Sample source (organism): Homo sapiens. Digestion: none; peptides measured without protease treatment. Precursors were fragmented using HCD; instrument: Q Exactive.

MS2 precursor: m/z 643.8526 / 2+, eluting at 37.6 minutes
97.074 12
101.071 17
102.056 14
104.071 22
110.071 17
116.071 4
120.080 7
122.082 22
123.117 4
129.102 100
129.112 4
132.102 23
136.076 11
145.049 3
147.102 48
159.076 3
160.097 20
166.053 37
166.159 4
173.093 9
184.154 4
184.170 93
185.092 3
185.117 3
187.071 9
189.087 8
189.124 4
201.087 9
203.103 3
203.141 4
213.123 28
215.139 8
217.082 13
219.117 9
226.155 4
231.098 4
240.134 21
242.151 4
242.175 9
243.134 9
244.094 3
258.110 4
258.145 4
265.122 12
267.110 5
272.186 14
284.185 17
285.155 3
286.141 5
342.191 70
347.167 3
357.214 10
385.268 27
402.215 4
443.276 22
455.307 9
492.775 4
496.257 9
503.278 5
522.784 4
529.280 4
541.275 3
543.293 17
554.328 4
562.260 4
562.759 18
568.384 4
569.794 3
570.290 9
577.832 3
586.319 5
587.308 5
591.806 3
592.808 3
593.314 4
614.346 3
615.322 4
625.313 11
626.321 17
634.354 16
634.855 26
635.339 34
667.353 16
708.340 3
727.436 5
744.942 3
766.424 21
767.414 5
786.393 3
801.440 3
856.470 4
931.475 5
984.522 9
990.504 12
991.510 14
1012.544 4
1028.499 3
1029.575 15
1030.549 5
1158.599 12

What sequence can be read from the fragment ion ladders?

The precursor sits at m/z 643.8526 with charge 2+, so the neutral mass is 1285.691 Da.

y series read C-terminus first; origin at water plus a proton (19.018):
y1 132.102: +113.084 = L/I
y2 189.124: +57.022 = G
y 801.440: +612.316 = an open gap
y 1158.599: +357.159 = an open gap
From the end of the y ladder to the whole peptide (MH+): 128.10 = K

Starting from a proton (1.007), the b series reads from the N-terminus:
b2 258.145: +257.138 = perhaps E + K, or R + T (order unknown)
b3 357.214: +99.069 = V
b5 614.346: +257.132 = perhaps A + W, or E + K, or R + T (order unknown)
b6 727.436: +113.090 = L/I
b7 856.470: +129.034 = E
b8 984.522: +128.052 = Q
Last b -> MH+ - H2O (whole peptide): 284.17 = perhaps Q + R (order unknown)

From b 258.145, y 1158.599 and the neutral mass: 129.04 = E
From b 357.214, y 801.440 and the neutral mass: 129.05 = E
From b 614.346, y 801.440 and the neutral mass: 128.08 = K
From b 984.522, y 189.124 and the neutral mass: 114.06 = N

The match is the peptide KEVEKIEQNGL. Its calculated mass is 1285.688 Da. The ladders do not distinguish L from I.

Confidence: 99%
Interpreted peaks: 132.102 is y1; 189.124 is y2; 801.440 is y7; 1029.575 is y9; 1158.599 is y10; 258.145 is b2; 357.214 is b3; 614.346 is b5; 727.436 is b6; 856.470 is b7; 984.522 is b8; 492.775 is b8++; 285.155 is y3-H2O; 286.141 is y3-NH3; 1012.544 is y9-NH3; 240.134 is b2-H2O; 541.275 is b9-NH3++; 569.794 is b10-NH3++; 634.855 is precursor-H2O++; 635.339 is precursor-NH3++; 101.071 is immonium Q; 102.056 is immonium E